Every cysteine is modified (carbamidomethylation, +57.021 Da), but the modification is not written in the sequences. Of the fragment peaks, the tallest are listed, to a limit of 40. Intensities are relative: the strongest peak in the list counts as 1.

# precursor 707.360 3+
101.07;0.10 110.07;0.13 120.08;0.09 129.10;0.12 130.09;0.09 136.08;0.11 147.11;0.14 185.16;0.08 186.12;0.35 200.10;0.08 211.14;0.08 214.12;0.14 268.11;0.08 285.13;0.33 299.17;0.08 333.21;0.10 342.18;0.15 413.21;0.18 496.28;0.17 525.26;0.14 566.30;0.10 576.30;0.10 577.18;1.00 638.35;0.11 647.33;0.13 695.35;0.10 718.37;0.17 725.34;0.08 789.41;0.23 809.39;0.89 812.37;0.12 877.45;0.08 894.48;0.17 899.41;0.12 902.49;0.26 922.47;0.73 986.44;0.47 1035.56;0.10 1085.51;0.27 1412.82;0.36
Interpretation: FHPLAENILVSSSNDYSVK
ID confidence: confident, 99%
Modifications: none
Formula: C95H146N24O31
Monoisotopic mass: 2119.0586 Da
Explained intensity: 59%
From protein: Coronin (DASC09_038360, A0AAV5QPL8)
Precursor neutral mass: 2119.058 Da
Order taken from the database: F1-H2, P3-A5, N14-D15, S17-V18
What each peak is:
809.39: b7
922.47: b8
986.44: y9
285.13: b2
1085.51: y10
894.48: a8
496.28: y4
525.26: int PLAEN
147.11: y1
110.07: immonium H
647.33: y12-18^2
129.10: y1-18
812.37: y7
899.41: y8
136.08: immonium Y
638.35: int PLAENI
695.35: b6
333.21: y3
1035.56: b9
566.30: b5
130.09: y1-17
120.08: immonium F
725.34: y6
211.14: int PL

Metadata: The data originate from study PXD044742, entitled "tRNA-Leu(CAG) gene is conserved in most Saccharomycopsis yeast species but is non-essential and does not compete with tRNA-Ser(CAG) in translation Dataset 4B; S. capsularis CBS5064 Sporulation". The sample originates from Saccharomycopsis capsularis. Experimental condition: strain: CBS 5064; material: cells; treatment: sporulation conditions; medium: YM agar; time: 24 days at 25 °C. The proteins underwent trypsin digestion. Data were collected on Q Exactive. Peaks come from MaxQuant's processed lists, in which most multiply charged fragments are given as 1+.